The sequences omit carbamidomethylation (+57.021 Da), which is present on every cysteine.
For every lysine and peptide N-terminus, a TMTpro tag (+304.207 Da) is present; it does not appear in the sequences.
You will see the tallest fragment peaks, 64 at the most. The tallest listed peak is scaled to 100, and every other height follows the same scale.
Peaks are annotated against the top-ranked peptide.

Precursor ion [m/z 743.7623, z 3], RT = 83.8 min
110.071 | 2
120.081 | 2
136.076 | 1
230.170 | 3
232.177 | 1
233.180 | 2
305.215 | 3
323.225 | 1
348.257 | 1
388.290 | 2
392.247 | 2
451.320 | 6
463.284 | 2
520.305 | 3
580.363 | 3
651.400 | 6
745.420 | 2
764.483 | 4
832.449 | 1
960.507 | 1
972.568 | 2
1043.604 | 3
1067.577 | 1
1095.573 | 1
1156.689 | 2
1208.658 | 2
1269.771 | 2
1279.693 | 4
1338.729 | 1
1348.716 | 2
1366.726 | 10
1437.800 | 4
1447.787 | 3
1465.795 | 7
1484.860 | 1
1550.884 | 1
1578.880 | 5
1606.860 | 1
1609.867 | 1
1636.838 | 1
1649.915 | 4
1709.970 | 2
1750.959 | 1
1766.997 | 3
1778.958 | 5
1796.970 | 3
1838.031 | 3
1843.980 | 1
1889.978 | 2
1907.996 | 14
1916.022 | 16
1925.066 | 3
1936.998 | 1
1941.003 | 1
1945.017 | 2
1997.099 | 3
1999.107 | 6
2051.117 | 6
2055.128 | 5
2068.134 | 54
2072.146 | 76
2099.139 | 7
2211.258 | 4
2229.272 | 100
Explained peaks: no assignments
Ranked matches: not identified
Observed mass: 2228.265 Da

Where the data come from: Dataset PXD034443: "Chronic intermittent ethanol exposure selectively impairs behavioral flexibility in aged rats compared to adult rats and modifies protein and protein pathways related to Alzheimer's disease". The sample originates from Rattus norvegicus. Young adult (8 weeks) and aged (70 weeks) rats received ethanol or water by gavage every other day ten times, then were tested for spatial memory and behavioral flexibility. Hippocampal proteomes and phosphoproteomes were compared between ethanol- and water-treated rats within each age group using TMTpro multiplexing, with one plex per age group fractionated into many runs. Recorded for this sample: material: hippocampus; time: aged (70 weeks old at start); tmt mix: ethanol gavage and water gavage rats; fraction: 9. The digestion used trypsin. Tandem mass spectra were obtained on Q Exactive HF.